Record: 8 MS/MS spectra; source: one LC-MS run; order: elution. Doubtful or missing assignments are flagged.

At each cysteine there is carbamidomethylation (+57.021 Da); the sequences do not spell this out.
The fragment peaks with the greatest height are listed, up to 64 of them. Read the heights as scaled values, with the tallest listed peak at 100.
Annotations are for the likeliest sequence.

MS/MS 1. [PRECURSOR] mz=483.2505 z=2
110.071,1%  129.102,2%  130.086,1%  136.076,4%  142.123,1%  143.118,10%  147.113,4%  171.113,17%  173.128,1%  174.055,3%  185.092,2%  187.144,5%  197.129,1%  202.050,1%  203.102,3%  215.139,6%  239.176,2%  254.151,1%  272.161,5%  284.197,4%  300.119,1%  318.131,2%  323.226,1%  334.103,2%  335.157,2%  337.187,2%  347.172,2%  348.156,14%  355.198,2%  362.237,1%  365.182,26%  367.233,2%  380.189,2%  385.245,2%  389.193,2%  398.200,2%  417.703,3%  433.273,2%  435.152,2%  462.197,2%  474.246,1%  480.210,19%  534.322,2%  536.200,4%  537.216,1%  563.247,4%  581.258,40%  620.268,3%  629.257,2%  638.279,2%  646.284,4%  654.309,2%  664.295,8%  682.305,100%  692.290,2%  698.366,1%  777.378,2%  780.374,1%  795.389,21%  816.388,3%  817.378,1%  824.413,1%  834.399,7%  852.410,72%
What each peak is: none made
Plausible peptides: unidentified

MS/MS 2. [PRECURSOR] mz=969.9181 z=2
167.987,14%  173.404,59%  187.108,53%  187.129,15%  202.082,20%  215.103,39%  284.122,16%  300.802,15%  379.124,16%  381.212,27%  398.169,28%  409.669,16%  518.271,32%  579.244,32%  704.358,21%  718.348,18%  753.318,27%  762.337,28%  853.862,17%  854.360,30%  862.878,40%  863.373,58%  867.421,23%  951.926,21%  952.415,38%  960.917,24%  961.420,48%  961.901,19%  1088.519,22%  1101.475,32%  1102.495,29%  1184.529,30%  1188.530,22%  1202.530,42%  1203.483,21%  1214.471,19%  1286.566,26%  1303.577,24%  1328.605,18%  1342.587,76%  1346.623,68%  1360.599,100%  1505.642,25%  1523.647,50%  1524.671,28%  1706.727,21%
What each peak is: none made
Plausible peptides: no reliable match

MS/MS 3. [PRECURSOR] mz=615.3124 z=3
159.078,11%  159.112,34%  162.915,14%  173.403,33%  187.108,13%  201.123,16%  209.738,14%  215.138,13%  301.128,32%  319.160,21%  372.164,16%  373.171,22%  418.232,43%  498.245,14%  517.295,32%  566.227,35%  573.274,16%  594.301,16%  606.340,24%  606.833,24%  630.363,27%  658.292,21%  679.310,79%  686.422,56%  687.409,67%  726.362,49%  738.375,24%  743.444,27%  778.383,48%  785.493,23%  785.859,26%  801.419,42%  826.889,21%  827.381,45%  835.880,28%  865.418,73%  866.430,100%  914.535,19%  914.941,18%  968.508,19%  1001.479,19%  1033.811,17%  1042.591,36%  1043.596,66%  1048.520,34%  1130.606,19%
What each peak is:
566.227  y4
679.310  y5
738.375  b7
778.383  y6
801.419  y7-CH4SO
865.418  y7
866.430  b9
Plausible peptides:
1) LHASISEAGLSVIM[Oxidation]EDR, probable
Probable second peptide in the scan: SVGELIQNQLK/2 at m/z 614.85, with b2 187.108, b4 373.171, y5 630.363, y6 743.444, y9 1042.591

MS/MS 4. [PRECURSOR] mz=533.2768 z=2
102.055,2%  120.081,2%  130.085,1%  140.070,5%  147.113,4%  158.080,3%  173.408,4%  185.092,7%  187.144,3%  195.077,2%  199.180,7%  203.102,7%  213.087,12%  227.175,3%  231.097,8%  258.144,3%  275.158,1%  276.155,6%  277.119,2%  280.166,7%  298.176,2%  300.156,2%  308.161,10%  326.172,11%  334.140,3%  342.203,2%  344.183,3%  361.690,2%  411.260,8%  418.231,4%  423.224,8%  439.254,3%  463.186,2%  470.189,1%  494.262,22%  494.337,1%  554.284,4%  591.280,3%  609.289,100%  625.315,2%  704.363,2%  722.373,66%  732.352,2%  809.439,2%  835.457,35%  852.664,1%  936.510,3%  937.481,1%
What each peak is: none made
Plausible peptides: unassigned

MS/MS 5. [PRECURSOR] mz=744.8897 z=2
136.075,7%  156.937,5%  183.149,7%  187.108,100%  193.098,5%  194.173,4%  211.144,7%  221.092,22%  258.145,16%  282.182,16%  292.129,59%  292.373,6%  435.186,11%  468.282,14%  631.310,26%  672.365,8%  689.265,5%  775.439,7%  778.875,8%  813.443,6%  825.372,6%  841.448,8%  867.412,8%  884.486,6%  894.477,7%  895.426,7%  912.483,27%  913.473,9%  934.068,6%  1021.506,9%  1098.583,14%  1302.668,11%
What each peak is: none made
Plausible peptides: unidentified

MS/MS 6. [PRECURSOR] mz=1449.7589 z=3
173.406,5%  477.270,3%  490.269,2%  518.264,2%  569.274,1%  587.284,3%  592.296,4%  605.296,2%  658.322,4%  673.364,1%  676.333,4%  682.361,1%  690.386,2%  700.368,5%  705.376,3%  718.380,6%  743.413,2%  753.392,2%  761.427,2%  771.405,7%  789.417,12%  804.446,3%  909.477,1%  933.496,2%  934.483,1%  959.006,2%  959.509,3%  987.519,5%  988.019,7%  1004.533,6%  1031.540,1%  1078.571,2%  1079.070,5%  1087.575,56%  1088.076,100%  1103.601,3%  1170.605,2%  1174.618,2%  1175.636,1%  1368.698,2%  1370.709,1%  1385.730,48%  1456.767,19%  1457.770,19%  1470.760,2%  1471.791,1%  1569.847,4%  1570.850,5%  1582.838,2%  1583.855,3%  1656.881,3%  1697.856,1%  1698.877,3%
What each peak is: none made
Plausible peptides: no reliable match

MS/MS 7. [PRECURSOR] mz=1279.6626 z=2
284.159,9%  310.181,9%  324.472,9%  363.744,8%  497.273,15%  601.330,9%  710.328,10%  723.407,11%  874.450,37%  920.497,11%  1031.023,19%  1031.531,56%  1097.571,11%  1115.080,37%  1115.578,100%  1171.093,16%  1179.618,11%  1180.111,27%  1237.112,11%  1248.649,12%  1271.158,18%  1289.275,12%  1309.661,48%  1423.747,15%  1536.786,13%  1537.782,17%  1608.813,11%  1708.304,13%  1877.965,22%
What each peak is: none made
Plausible peptides: no confident match

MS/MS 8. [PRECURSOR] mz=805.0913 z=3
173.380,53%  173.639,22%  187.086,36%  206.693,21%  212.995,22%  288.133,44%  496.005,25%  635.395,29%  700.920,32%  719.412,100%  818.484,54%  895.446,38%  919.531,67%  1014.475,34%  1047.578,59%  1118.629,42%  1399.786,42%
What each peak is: none made
Plausible peptides: not identified

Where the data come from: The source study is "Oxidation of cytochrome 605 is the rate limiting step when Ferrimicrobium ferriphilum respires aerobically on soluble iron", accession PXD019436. Taxonomy: Ferrimicrobium acidiphilum DSM 19497. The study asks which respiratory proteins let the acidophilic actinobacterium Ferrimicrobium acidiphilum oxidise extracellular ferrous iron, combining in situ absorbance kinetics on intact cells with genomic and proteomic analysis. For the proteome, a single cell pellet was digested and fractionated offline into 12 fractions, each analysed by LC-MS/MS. Cells lysed in 1% SDS with sonication, reduced with TCEP, alkylated with iodoacetamide, chloroform-methanol precipitated, trypsin digested, SepPak cleaned, basic reverse phase fractionated into 12 fractions; nano C18 LC on Orbitrap Fusion, DDA HCD. Sample details: strain: DSM 19497; material: cells. Proteins were cut into peptides with trypsin. Instrument = Orbitrap Fusion; fragmentation = HCD.